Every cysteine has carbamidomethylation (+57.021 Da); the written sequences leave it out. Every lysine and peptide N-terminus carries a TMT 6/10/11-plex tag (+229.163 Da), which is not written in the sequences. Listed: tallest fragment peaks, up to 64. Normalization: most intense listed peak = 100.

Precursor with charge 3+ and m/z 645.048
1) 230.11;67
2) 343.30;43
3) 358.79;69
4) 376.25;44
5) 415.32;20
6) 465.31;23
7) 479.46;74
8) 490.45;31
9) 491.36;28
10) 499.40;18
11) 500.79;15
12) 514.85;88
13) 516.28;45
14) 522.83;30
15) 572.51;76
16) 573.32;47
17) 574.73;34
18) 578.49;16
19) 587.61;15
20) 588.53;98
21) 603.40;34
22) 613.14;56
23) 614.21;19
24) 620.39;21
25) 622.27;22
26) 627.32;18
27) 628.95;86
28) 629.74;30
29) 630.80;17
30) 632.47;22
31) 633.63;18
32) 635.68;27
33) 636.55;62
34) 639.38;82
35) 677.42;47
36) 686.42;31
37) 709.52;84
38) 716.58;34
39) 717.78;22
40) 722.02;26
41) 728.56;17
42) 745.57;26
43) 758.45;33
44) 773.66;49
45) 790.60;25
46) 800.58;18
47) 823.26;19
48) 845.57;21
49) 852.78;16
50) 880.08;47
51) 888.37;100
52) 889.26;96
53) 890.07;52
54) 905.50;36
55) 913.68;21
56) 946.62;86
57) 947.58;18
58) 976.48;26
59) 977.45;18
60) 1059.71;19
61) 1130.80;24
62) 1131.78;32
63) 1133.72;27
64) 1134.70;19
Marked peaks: y4 at 516.28; y6 at 758.45; y7 at 905.50; y8 at 976.48; b1 at 587.61; b2 at 716.58; b2 2+ at 358.79; b3 2+ at 415.32; b4 2+ at 479.46; b5 2+ at 514.85; b6 2+ at 588.53; b8 2+ at 709.52; b9 2+ at 773.66; b10 2+ at 823.26; b11 2+ at 880.08; y5-H2O at 627.32; prec-H2O 3+ at 639.38; y8 13C at 977.45
What it could be:
* KELQAFLEQVNR: near certain
Share of listed intensity explained: 34%
Bond coverage: 10 of 11
Species: Homo sapiens
Residues the ladder does not order: L7-E8

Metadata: Taxon: Homo sapiens. The study used BioID2 proximity labeling in intact cells to find proteins that selectively interact with the GTP-bound (active) form of Gαi1. Biotinylated proteins from cells expressing BioID2-tagged Gαi1 constructs, including a constitutively active mutant, were compared by TMT 10-plex quantitative proteomics. All conditions are multiplexed in one pooled, fractionated sample. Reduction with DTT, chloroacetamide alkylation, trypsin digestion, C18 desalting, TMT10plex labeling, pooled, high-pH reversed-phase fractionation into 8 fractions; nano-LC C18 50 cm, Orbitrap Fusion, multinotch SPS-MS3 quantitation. Protein digestion was performed with trypsin. For these measurements the instrument was Orbitrap Fusion and fragmentation was done by CID. The fragment scans are low resolution (about ±0.5 m/z).